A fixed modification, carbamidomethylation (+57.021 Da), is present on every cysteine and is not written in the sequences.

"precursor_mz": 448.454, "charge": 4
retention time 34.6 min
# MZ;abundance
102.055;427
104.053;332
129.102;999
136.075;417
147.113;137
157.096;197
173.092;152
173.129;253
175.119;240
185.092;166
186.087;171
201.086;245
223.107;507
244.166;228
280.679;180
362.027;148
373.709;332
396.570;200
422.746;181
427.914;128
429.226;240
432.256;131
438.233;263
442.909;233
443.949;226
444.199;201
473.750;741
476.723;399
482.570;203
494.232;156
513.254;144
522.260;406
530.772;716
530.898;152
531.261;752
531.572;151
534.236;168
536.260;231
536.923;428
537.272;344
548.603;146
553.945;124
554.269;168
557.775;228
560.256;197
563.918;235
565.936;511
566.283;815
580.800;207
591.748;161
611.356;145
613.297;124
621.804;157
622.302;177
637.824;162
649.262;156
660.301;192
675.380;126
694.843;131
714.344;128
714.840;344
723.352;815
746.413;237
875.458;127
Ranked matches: {"TVRHDDDARNECFR": "probable"}
Modified residues: only the fixed ones; Molecular formula: C71H111N27O26S; Theoretical neutral mass: 1789.7914 Da; Matched intensity: 15%; Cleavages seen: 7 of 13; Order not fixed by the main ion series: R3-H4, A8-F13
Interpreted peaks:
102.055 immonium E
173.129 a2
175.119 y1
443.949 parent-H2O^4+
444.199 parent-NH3^4+
476.723 y7^2+
530.898 y12^3+
534.236 y8^2+
563.918 y13^3+
591.748 y9^2+
649.262 y10^2+

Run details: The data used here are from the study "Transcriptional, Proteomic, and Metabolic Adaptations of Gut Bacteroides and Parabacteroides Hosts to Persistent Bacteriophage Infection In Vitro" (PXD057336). The protease here was trypsin. Instrument: Orbitrap Exploris 480 (fragmentation by HCD).